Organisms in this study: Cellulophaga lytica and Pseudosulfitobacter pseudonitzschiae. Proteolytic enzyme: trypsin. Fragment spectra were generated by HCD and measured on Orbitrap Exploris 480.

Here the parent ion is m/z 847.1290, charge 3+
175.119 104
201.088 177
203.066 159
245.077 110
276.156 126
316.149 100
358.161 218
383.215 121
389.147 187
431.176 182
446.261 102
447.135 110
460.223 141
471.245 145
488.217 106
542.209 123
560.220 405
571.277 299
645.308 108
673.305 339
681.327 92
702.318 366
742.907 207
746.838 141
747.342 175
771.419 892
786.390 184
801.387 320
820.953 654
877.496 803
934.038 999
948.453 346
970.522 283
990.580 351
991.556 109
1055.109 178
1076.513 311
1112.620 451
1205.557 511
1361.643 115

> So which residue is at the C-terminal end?
That is lysine (K).

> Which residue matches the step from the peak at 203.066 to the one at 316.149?
Between the peaks lies a gap of 113.083, matching leucine or isoleucine (L/I), for which the residue mass is 113.084.

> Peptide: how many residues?
Length: 24 residues.

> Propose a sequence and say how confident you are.
SDIDEIILVGGSTRIPAVQEAVEK (confidence 0.99)

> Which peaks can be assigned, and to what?
276.156: y2 +EK, 446.261: y4 +AV, 970.522: y9, 742.907: y14^2, 771.419: y15^2 +G, 820.953: y16^2 +V, 877.496: y17^2 +L, 934.038: y18^2 +I, 990.580: y19^2 +I, 1055.109: y20^2 +E, 1112.620: y21^2 +D, 203.066: b2 +SD, 316.149: b3 +I, 431.176: b4 +D, 560.220: b5 +E, 673.305: b6 +I, 786.390: b7 +I, 542.209: b5-H2O, 645.308: a6, 201.088: EA internal, 245.077: DE internal, 358.161: IDE internal, 471.245: IDEI internal

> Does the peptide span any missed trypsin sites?
1, C-terminal to R14.